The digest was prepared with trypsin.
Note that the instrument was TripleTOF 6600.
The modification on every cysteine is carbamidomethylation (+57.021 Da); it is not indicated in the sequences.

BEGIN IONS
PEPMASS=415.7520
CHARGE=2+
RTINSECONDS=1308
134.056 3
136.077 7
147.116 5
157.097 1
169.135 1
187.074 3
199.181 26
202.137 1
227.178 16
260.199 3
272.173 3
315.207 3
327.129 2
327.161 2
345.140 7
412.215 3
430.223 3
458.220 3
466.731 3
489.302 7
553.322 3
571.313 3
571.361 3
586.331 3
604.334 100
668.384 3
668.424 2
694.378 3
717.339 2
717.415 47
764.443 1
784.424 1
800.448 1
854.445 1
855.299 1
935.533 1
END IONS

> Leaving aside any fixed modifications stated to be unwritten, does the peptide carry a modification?
Nope.

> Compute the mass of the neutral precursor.
It is 829.489 Da, since (m/z − 1.00728) × 2 gives that value.

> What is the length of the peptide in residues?
Number of residues: 8.

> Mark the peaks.
147.116: y1
260.199: y2
489.302: y5
604.334: y6
717.415: y7
227.178: b2
571.313: b6
586.331: y6-H2O
199.181: a2
187.074: DA internal
345.140: DATG internal

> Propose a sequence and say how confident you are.
ILDATGIK
Est. probability: 0.95

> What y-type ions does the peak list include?
y1, y2, y5, y6 and y7.